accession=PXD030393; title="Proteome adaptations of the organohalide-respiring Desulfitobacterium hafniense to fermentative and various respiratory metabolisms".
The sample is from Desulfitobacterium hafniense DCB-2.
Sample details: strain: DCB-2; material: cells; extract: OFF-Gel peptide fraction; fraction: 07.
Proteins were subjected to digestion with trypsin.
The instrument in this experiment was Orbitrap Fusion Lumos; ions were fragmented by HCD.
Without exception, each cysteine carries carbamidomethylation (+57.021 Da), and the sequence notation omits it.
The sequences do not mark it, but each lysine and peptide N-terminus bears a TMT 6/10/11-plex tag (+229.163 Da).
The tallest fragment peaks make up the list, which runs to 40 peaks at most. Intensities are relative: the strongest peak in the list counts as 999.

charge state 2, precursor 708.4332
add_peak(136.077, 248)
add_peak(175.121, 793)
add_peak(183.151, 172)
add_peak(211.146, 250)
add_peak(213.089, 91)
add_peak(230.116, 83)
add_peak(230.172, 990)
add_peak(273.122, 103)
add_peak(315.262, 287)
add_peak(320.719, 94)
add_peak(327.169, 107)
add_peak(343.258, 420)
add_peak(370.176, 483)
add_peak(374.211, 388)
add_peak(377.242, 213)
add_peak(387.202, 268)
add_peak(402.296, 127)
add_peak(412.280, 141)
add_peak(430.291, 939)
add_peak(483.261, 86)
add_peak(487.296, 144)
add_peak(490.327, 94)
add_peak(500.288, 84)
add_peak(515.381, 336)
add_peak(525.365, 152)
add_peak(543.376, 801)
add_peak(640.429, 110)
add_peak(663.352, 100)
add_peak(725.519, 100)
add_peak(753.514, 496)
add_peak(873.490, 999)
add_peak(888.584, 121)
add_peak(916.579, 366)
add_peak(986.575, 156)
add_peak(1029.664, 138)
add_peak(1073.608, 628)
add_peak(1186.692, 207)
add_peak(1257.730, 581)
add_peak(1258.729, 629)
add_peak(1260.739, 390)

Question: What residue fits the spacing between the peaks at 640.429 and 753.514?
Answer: The residue mass of leucine or isoleucine (L/I) is 113.084, which matches the gap of 113.085.

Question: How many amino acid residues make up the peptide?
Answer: A total of 10 residues.

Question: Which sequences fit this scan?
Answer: {"LSIPIYLPDR": "99%"}

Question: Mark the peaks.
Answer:
Imm-Y 136.077
y1 175.121
internal IP-CO 183.151
internal IP 211.146
internal PD 213.089
cleaved tag 230.172
y2-NH3 273.122
a1 315.262
b1 343.258
y3-NH3 370.176
internal PIY 374.211
y3 387.202
a2 402.296
b2-H2O 412.280
b2 430.291
y4-NH3 483.261
internal IPIY 487.296
y4 500.288
a3 515.381
b3-H2O 525.365
b3 543.376
b4 640.429
y5 663.352
a5 725.519
b5 753.514
y7 873.490
a6 888.584
b6 916.579
y8 986.575
b7 1029.664
y9 1073.608

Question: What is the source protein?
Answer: S-layer domain protein (Dhaf_0491, B8FU09), residues 652 to 661.

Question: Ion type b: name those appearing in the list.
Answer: b1, b2, b3, b4, b5, b6 and b7.

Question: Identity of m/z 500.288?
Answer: Identity of m/z 500.288: y4 - the last 4 residues (LPDR), charge 1+.